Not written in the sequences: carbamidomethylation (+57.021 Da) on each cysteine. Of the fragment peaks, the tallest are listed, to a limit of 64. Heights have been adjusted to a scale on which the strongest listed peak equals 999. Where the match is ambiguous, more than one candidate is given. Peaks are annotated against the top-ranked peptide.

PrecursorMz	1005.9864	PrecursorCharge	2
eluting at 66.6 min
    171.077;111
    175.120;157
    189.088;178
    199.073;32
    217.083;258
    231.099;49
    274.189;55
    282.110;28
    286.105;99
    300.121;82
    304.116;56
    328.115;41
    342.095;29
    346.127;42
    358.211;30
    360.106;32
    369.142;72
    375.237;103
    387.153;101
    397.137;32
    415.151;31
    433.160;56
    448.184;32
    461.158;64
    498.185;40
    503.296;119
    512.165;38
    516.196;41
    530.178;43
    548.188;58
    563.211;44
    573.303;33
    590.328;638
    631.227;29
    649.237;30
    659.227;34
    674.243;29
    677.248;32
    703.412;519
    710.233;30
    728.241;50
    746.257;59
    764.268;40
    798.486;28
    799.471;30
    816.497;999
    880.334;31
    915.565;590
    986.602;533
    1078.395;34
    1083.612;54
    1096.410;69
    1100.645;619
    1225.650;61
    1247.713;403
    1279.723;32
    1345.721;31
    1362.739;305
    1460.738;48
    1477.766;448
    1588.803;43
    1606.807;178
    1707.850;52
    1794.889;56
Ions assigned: {"y1": 175.120, "a2": 189.088, "b2-H2O": 199.073, "b2": 217.083, "int(TE)": 231.099, "y2": 274.189, "b3-H2O": 286.105, "b3": 304.116, "int(TED-H2O)": 328.115, "int(EDD-H2O)": 342.095, "int(TED)": 346.127, "y3-NH3": 358.211, "int(EDD)": 360.106, "y3": 375.237, "b4-H2O": 387.153, "int(STED)": 433.160, "int(DFNA)": 448.184, "y4": 503.296, "b5-H2O": 516.196, "y5-NH3": 573.303, "y5": 590.328, "b6-H2O": 631.227, "b6": 649.237, "y6": 703.412, "b7-H2O": 746.257, "b7": 764.268, "y7-H2O": 798.486, "y7-NH3": 799.471, "y7": 816.497, "y8": 915.565, "y9": 986.602, "b10-H2O": 1078.395, "y10-NH3": 1083.612, "b10": 1096.410, "y10": 1100.645, "y11": 1247.713, "y12-NH3": 1345.721, "y12": 1362.739, "y13-NH3": 1460.738, "y13": 1477.766, "y14-H2O": 1588.803, "y14": 1606.807, "y15": 1707.850, "y16": 1794.889}
Peptide call: SESTEDDFNAVLLSQTVR
Estimated probability: 99%
Lower-ranked matches: none
Share of listed intensity explained: 89%; Source protein: Osteopontin isoform X1 (SPP1, A0A6J2DGX8); Protein positions: 180-197; Neutral mass: 2009.958 Da; Order not shown by the fragments: S1-E2

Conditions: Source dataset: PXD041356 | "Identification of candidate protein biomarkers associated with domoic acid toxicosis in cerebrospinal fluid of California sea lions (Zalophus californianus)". The origin of the sample is Zalophus californianus. Sample conditions: material: cerebrospinal fluid; setting: stranded animals in rehabilitation, collected post-mortem. The protein sample was treated with trypsin for digestion. Spectra from Orbitrap Fusion Lumos.